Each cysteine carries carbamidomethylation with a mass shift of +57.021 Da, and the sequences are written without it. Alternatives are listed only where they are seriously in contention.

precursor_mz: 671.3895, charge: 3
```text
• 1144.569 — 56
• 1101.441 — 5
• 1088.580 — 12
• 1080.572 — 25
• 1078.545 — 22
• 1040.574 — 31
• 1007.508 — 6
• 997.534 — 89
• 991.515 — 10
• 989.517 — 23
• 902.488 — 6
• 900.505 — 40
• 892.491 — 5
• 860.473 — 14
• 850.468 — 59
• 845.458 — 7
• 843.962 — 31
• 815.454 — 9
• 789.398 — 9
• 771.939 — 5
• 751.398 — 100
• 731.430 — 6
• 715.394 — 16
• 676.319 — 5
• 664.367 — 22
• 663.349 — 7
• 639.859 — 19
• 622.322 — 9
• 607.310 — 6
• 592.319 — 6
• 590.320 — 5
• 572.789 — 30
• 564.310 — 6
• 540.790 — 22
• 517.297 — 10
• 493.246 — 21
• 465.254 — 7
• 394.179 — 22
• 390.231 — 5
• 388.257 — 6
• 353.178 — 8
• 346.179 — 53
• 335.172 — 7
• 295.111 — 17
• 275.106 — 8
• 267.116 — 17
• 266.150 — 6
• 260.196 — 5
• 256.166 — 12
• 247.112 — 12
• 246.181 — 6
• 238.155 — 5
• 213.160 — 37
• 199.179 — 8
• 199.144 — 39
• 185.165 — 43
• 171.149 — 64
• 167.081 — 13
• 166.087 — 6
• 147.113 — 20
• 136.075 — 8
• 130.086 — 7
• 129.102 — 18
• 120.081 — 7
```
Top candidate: VLLGSIFNKPVNANVAEVK
Probability: 90%
Also possible: none found
Mods: none
Chemical formula: C92H154N24O26
Theoretical neutral mass: 2011.1466 Da
Mass error: +0.0 ppm
Explained intensity: 22%
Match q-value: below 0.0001
Neutral mass: 2011.147 Da
Order not fixed by the main ion series: V1-L2, F7-K9, P10-E17
Ion assignments: 147.11 is y1+ | 246.18 is y2+ | 1040.57 is y10+ | 715.39 is y13++ | 771.94 is y14++ | 815.45 is y15++ | 843.96 is y16++ | 900.51 is y17++ | 213.16 is b2+ | 129.10 is y1-H2O+ | 130.09 is y1-NH3+ | 185.17 is a2+ | 120.08 is imm F
Looks chimeric with: GVVVSILDDGIEK (2+), giving 256.17 is b3+ | 676.32 is y6+ | 789.40 is y7+ | 902.49 is y8+ | 989.52 is y9+ | 1088.58 is y10+

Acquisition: Source species: Scophthalmus maximus. The sample: material: liver lipid droplets; time: 48 hours post-injection; treatment: PBS injection (control). Proteolysis: trypsin. The instrument in this experiment was Q Exactive HF; ions were fragmented by HCD.